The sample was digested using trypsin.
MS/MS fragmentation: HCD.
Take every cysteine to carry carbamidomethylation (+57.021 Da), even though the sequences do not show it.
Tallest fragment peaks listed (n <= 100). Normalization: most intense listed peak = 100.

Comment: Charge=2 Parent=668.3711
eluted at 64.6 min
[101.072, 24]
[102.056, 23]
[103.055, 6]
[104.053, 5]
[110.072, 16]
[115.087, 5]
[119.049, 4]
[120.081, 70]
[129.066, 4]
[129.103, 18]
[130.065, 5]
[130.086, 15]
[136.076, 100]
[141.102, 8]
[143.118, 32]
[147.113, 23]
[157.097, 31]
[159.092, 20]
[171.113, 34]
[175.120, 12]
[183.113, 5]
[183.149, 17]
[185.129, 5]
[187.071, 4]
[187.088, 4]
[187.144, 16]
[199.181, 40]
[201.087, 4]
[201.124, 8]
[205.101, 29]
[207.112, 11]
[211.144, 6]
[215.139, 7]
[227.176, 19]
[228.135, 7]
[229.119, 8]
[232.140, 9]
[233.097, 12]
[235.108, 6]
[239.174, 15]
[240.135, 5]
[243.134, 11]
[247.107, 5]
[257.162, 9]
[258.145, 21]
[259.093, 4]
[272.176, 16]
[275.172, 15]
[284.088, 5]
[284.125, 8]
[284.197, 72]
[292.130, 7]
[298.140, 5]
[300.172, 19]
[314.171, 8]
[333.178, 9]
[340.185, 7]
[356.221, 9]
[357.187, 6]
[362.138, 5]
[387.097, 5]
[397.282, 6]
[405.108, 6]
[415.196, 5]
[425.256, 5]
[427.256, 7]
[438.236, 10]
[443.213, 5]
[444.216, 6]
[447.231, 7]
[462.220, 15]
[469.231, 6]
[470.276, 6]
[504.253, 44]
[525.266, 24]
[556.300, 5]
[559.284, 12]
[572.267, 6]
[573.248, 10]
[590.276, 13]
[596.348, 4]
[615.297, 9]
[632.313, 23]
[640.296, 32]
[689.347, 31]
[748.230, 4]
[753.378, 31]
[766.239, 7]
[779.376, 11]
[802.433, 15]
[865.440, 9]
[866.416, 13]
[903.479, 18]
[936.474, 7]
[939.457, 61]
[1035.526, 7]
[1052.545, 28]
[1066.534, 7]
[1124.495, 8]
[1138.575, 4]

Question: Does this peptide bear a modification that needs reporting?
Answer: Modifications to report: none.

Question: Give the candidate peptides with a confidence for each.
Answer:
#1 GLIIWIDSYQK (confidence 99%)

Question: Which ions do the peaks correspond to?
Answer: 136.076: immonium Y; 284.197: b3; 939.457: y7; 171.113: b2; 143.118: a2; 640.296: y5; 753.378: y6; 1052.545: y8; 525.266: y4; 101.072: immonium Q; 147.113: y1; 258.145: y2-NH3; 159.092: immonium W; 129.103: y1-H2O; 275.172: y2; 130.086: y1-NH3; 438.236: y3; 257.162: y2-H2O; 397.282: b4; 415.196: internal WID